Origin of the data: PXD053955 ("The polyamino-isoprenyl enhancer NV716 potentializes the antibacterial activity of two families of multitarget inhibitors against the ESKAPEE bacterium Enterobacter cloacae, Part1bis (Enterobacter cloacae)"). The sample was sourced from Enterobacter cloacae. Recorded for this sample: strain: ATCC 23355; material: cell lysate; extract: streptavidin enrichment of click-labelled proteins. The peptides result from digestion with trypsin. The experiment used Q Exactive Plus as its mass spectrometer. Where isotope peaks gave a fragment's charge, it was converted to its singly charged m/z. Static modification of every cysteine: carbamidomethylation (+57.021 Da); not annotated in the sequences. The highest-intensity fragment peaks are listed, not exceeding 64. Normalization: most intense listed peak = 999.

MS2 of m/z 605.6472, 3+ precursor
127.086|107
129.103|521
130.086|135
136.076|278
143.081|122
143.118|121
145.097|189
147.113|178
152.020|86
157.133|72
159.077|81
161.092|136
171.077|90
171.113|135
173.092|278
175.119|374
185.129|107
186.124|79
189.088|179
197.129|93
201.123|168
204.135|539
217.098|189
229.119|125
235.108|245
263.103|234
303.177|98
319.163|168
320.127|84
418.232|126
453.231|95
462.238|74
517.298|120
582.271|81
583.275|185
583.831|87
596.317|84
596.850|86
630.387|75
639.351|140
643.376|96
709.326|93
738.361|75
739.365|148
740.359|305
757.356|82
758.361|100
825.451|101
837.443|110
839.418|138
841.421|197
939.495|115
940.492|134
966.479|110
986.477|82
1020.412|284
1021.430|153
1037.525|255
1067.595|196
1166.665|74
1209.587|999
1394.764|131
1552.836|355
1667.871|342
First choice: FDGTVEVKDGHLVVN[Deamidated]GK
Confidence in the match: very high
Mods: deamidation on N15
Calculated mass: 1813.9210 Da
Cleavages seen: 13 of 16
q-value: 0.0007
Precursor neutral mass: 1813.920 Da
Residues whose order the peaks leave open: V5-E6, D9-H11
Fragment ions:
127.086|107 <n/a>
129.103|521 <y1-H2O>
130.086|135 <y1-NH3>
136.076|278 <n/a>
143.081|122 <n/a>
143.118|121 <n/a>
145.097|189 <n/a>
147.113|178 <y1>
152.020|86 <n/a>
157.133|72 <n/a>
159.077|81 <n/a>
161.092|136 <n/a>
171.077|90 <n/a>
171.113|135 <n/a>
173.092|278 <n/a>
175.119|374 <n/a>
185.129|107 <n/a>
186.124|79 <y2-H2O>
189.088|179 <n/a>
197.129|93 <n/a>
201.123|168 <n/a>
204.135|539 <y2>
217.098|189 <n/a>
229.119|125 <n/a>
235.108|245 <a2>
263.103|234 <b2>
303.177|98 <n/a>
319.163|168 <y3>
320.127|84 <b3>
418.232|126 <y4>
453.231|95 <n/a>
462.238|74 <n/a>
517.298|120 <y5>
582.271|81 <n/a>
583.275|185 <n/a>
583.831|87 <y11 2+>
596.317|84 <n/a>
596.850|86 <n/a>
630.387|75 <y6>
639.351|140 <y12-H2O 2+>
643.376|96 <n/a>
709.326|93 <n/a>
738.361|75 <n/a>
739.365|148 <n/a>
740.359|305 <n/a>
757.356|82 <n/a>
758.361|100 <n/a>
825.451|101 <n/a>
837.443|110 <n/a>
839.418|138 <n/a>
841.421|197 <n/a>
939.495|115 <y9>
940.492|134 <y9 M+1>
966.479|110 <n/a>
986.477|82 <n/a>
1020.412|284 <n/a>
1021.430|153 <n/a>
1037.525|255 <n/a>
1067.595|196 <y10>
1166.665|74 <y11>
1209.587|999 <n/a>
1394.764|131 <y13>
1552.836|355 <y15>
1667.871|342 <y16>